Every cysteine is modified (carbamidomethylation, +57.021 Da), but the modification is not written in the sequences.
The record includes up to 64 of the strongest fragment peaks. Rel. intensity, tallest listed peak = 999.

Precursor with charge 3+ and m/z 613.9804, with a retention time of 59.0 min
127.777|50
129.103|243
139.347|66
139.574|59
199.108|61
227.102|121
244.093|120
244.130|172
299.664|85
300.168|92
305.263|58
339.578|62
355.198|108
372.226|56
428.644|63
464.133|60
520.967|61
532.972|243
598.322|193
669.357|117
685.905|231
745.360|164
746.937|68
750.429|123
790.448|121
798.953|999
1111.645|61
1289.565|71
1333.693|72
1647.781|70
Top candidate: ENLLCKVNEAAPEKPQ
Confidence in the match: 90%
Theoretical neutral mass: 1838.9196 Da
Share of listed intensity explained: 24%
Bond coverage: 5 of 15
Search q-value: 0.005
Observed mass: 1838.919 Da
Order taken from the database: E1-N2, L3-A10, P12-E13, P15-Q16
Assigned peaks:
ion	m/z
y2-NH3	227.102
b2	244.093
y2	244.130
y5^2	299.664
y3-NH3	355.198
y3	372.226
y5	598.322
y6	669.357

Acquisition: enzyme=Asp-N. Spectra from Orbitrap Exploris 480, fragmentation method HCD.